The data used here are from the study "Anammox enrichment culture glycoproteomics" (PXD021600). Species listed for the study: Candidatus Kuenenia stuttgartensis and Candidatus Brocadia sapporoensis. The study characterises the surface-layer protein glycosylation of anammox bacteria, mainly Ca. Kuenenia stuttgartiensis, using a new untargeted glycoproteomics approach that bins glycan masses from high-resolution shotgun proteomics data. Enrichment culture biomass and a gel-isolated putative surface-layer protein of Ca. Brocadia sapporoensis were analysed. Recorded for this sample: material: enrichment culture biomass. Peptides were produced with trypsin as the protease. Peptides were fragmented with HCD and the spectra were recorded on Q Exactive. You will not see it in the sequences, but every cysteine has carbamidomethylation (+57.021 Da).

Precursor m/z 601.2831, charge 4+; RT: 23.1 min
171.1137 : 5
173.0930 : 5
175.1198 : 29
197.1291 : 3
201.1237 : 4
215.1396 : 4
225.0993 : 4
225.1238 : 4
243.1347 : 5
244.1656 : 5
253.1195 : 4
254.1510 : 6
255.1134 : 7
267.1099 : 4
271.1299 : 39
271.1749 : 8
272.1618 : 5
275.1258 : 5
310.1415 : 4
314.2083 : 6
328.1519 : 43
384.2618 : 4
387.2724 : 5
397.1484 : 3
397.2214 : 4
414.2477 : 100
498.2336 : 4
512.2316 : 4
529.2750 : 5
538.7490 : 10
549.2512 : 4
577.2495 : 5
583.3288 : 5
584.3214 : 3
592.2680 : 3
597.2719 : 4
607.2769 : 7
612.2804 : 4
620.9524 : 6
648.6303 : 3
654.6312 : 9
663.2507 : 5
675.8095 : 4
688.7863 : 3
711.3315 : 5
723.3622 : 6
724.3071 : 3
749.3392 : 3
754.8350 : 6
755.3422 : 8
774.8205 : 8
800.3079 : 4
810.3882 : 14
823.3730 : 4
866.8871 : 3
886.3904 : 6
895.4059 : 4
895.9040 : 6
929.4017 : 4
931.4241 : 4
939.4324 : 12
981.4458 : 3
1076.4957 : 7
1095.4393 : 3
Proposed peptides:
#1 (fo)-ELGITAGSHSAHHHESGHDPAAR (confidence 85%)
#2 anything else (confidence 15%)
Calculated mass: 2401.0908 Da
Annotation:
171.1137 : 5 "int. LG"
173.0930 : 5 "int. TA"
175.1198 : 29 "y1+"
197.1291 : 3 "int. IT-H2O"
201.1237 : 4 "?"
215.1396 : 4 "int. IT"
225.0993 : 4 "int. SH"
225.1238 : 4 "?"
243.1347 : 5 "a2+"
244.1656 : 5 "?"
253.1195 : 4 "b2-H2O+"
254.1510 : 6 "int. GIT-H2O"
255.1134 : 7 "?"
267.1099 : 4 "int. HE"
271.1299 : 39 "b2+"
271.1749 : 8 "?"
272.1618 : 5 "int. GIT"
275.1258 : 5 "int. HH"
310.1415 : 4 "b3-H2O+"
314.2083 : 6 "?"
328.1519 : 43 "b3+"
384.2618 : 4 "?"
387.2724 : 5 "?"
397.1484 : 3 "int. SGHD"
397.2214 : 4 "y4-NH3+"
414.2477 : 100 "y4+"
498.2336 : 4 "?"
512.2316 : 4 "?"
529.2750 : 5 "y5+"
538.7490 : 10 "y10++"
549.2512 : 4 "y15+++"
577.2495 : 5 "?"
583.3288 : 5 "?"
584.3214 : 3 "?"
592.2680 : 3 "?"
597.2719 : 4 "y17+++"
607.2769 : 7 "y11++"
612.2804 : 4 "?"
620.9524 : 6 "y18+++"
648.6303 : 3 "?"
654.6312 : 9 "y19+++"
663.2507 : 5 "?"
675.8095 : 4 "y12++"
688.7863 : 3 "?"
711.3315 : 5 "y13++"
723.3622 : 6 "y7+"
724.3071 : 3 "?"
749.3392 : 3 "?"
754.8350 : 6 "?"
755.3422 : 8 "?"
774.8205 : 8 "?"
800.3079 : 4 "?"
810.3882 : 14 "y8+"
823.3730 : 4 "y15++"
866.8871 : 3 "y16++"
886.3904 : 6 "y17-H2O++"
895.4059 : 4 "y17++"
895.9040 : 6 "y17++ isotope"
929.4017 : 4 "?"
931.4241 : 4 "?"
939.4324 : 12 "y9+"
981.4458 : 3 "?"
1076.4957 : 7 "y10+"
1095.4393 : 3 "?"